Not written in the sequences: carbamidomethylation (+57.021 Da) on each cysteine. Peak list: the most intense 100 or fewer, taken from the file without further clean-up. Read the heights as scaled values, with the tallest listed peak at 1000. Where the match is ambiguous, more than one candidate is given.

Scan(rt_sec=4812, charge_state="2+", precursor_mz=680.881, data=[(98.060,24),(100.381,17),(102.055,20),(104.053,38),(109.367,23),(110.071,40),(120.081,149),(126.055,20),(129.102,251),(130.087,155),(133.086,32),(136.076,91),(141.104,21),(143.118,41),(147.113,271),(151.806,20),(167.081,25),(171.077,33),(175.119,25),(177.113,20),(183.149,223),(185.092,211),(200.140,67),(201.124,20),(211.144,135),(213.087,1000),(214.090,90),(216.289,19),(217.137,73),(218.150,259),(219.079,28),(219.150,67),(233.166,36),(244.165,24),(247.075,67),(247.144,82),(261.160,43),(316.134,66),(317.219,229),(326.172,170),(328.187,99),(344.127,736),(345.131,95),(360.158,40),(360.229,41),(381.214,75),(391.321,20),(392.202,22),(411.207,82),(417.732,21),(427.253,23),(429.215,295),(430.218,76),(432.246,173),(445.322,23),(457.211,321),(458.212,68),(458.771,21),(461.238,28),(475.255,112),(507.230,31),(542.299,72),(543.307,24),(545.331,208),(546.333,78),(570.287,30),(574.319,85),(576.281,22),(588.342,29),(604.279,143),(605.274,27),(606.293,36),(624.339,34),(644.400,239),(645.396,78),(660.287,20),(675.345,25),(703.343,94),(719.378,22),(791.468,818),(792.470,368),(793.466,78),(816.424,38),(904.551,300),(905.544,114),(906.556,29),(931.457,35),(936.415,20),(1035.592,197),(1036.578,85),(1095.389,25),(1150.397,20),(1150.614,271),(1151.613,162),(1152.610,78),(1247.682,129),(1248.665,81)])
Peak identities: 147.113 y1, 218.150 y2, 317.219 y3, 432.246 y4, 545.331 y5, 644.400 y6, 791.468 y7, 904.551 y8, 1035.592 y9, 1150.614 y10, 1247.682 y11, 624.339 y11(2+), 211.144 b2, 326.172 b3, 457.211 b4, 816.424 b7, 129.102 y1-H2O, 130.087 y1-NH3, 200.140 y2-H2O, 201.124 y2-NH3, 183.149 a2, 429.215 a4, 185.092 int(PD-CO), 213.087 int(PD), 219.079 int(DM-CO), 219.150 int(FV-CO), 233.166 int(IF-CO), 247.075 int(DM), 247.144 int(FV), 261.160 int(IF), 328.187 int(VID), 344.127 int(PDM), 360.158 int(DMI), 360.229 int(IFV), 392.202 int(MIF), 427.253 int(VIDV), 475.255 int(FVID), 507.230 int(DMIF), 604.279 int(PDMIF), 104.053 imm M, 120.081 imm F, 214.090 int(PD) M+1, 345.131 int(PDM) M+1, 430.218 a4 M+1, 458.212 b4 M+1, 546.333 y5 M+1, 792.470 y7 M+1, 1151.613 y10 M+1, 1152.610 y10 M+2
Peptide matches:
* IPDMIFVIDVAK, secure
Mods: none
Intensity explained: 82%
Backbone bonds with an ion: 11 of 11
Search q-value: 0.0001
Source protein: Small ribosomal subunit protein uS2 (rpsB, P56009)
Position in protein: 155-166
Residues the ladder does not order: none

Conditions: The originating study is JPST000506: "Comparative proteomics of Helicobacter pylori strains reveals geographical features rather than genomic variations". Recorded for this sample: organism: Helicobacter pylori. Protease used: trypsin.